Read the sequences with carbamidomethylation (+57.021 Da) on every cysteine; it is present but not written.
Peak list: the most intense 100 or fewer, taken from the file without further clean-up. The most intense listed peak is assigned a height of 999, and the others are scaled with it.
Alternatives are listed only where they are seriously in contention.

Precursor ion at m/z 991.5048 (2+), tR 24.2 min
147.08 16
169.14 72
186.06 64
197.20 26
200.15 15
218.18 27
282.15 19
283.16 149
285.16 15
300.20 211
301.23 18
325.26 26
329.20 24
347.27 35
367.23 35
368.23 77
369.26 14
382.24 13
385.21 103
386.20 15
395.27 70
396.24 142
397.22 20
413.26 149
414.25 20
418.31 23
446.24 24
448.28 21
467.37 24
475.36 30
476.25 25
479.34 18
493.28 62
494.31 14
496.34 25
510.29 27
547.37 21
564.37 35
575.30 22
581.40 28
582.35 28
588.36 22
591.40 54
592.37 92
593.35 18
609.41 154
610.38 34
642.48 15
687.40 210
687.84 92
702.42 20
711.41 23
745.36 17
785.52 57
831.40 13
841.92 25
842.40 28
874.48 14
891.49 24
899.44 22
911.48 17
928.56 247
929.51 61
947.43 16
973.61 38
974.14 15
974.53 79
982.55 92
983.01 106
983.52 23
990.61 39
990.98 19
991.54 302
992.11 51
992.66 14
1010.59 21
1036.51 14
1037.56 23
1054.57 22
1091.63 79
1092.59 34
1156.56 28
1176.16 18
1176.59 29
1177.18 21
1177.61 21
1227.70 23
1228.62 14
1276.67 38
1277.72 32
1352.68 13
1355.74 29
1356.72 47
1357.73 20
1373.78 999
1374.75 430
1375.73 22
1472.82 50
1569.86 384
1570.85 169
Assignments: 169.14 b2-NH3, 186.06 b2, 218.18 y2, 282.15 b3-H2O, 283.16 b3-NH3, 300.20 b3, 329.20 y3-H2O, 347.27 y3, 385.21 a4, 395.27 b4-H2O, 396.24 b4-NH3, 397.22 b4-NH3 iso1, 413.26 b4, 414.25 b4 iso1, 475.36 y4, 493.28 b5-NH3, 494.31 b5-NH3 iso1, 510.29 b5, 581.40 a6, 588.36 y5, 591.40 b6-H2O, 592.37 b6-NH3, 593.35 b6-NH3 iso1, 609.41 b6, 687.40 y12++, 702.42 y6, 785.52 y14++, 891.49 b9, 928.56 y8, 929.51 y8 iso1, 982.55 precursor-H2O++, 1037.56 b10-NH3, 1054.57 b10, 1091.63 y9, 1092.59 y9 iso1, 1276.67 y11, 1277.72 y11 iso1, 1355.74 y12-H2O, 1356.72 y12-NH3, 1357.73 y12-NH3 iso1, 1373.78 y12, 1374.75 y12 iso1, 1472.82 y13, 1569.86 y14, 1570.85 y14 iso1
Match: QGNLPVPGQYPENLQEAK - near certain
Monoisotopic mass: 1980.9905 Da | Intensity explained: 73% | Cleavages seen: 13 of 17 | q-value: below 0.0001 | Protein's organism: Nitrosopumilus maritimus | Observed mass: 1980.995 Da | Order taken from the database: Q1-G2, G8-Q9, P11-E12, A17-K18

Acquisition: This sample is of Nitrosopumilus maritimus SCM1 origin. The sample: strain: SCM1; material: whole cells; medium: trace metal clean medium with 1 mM ammonia. The peptides result from digestion with trypsin. Note that the instrument was Orbitrap Fusion. Fragment masses are of low resolution, good to about 0.5 m/z.